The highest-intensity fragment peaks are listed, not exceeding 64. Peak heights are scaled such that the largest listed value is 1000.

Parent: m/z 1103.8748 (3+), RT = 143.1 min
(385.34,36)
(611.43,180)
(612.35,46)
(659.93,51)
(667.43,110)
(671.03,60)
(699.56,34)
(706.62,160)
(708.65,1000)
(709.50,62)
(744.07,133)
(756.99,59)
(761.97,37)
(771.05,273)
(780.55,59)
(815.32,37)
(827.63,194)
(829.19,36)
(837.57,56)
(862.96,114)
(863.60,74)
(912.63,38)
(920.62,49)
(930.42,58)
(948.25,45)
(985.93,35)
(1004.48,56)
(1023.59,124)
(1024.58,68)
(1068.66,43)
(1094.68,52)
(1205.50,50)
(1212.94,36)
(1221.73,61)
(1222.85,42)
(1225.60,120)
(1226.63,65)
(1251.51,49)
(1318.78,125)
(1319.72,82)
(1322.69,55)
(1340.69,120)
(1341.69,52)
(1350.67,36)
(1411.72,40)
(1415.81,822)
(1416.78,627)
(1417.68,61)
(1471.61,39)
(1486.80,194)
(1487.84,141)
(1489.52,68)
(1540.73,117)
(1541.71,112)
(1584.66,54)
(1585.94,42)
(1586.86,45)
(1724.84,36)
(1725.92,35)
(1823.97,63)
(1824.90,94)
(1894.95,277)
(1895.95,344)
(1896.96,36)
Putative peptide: (ac)-VSRPEPEGEAMDAELAVAPPGC(cam)SHLGSFK(tmt)
Estimated confidence: 0.99
Modifications: acetylation on the N-terminus, carbamidomethylation on C22 and a TMT 6/10/11-plex tag on K29 | Precursor error: +0.5 ppm | Intensity explained: 86% | Cleavages seen: 17 of 28 | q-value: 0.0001 | Protein: Ubiquitin carboxyl-terminal hydrolase 22 (USP22, Q9UPT9) | Protein positions: 2-30 | Organism: Homo sapiens | Stretches of unproven order: V1-R3, P4-E5, P6-E7, G8-E9, G21-H24, G26-K29
Assignments:
(385.34,36) "b3"
(611.43,180) "b5"
(612.35,46) "b5 iso1"
(659.93,51) "y10++"
(667.43,110) "y4"
(671.03,60) "b12++"
(699.56,34) "none"
(706.62,160) "b13++"
(708.65,1000) "y11++"
(709.50,62) "none"
(744.07,133) "y12++"
(756.99,59) "none"
(761.97,37) "b14-H2O++"
(771.05,273) "b14++"
(780.55,59) "y5"
(815.32,37) "none"
(827.63,194) "b15++"
(829.19,36) "y14++"
(837.57,56) "b7"
(862.96,114) "b16++"
(863.60,74) "none"
(912.63,38) "b17++"
(920.62,49) "none"
(930.42,58) "none"
(948.25,45) "b18++"
(985.93,35) "none"
(1004.48,56) "none"
(1023.59,124) "b9"
(1024.58,68) "b9 iso1"
(1068.66,43) "none"
(1094.68,52) "b10"
(1205.50,50) "none"
(1212.94,36) "none"
(1221.73,61) "y9"
(1222.85,42) "y9 iso1"
(1225.60,120) "b11"
(1226.63,65) "b11 iso1"
(1251.51,49) "none"
(1318.78,125) "y10"
(1319.72,82) "y10 iso1"
(1322.69,55) "none"
(1340.69,120) "b12"
(1341.69,52) "b12 iso1"
(1350.67,36) "none"
(1411.72,40) "b13"
(1415.81,822) "y11"
(1416.78,627) "y11 iso1"
(1417.68,61) "none"
(1471.61,39) "none"
(1486.80,194) "y12"
(1487.84,141) "y12 iso1"
(1489.52,68) "none"
(1540.73,117) "b14"
(1541.71,112) "b14 iso1"
(1584.66,54) "none"
(1585.94,42) "y13"
(1586.86,45) "y13 iso1"
(1724.84,36) "b16"
(1725.92,35) "b16 iso1"
(1823.97,63) "b17"
(1824.90,94) "none"
(1894.95,277) "b18"
(1895.95,344) "b18 iso1"
(1896.96,36) "none"

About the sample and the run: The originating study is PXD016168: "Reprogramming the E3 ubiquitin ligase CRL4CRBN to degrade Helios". In terms of species, the sample is from Homo sapiens. Conditions of this sample: run type: fraction series; strain: Jurkat; material: cells; health: T-cell acute lymphoblastic leukemia cell line; time: 4 hours; tmt channels: vehicle (DMSO) x3, ALV1 1 µM, ALV2 1 µM; fraction: 17. Enzymatic digestion was performed using trypsin. Setup: Orbitrap Fusion Lumos, CID. Low-resolution MS/MS; allow 0.5 m/z on fragment masses.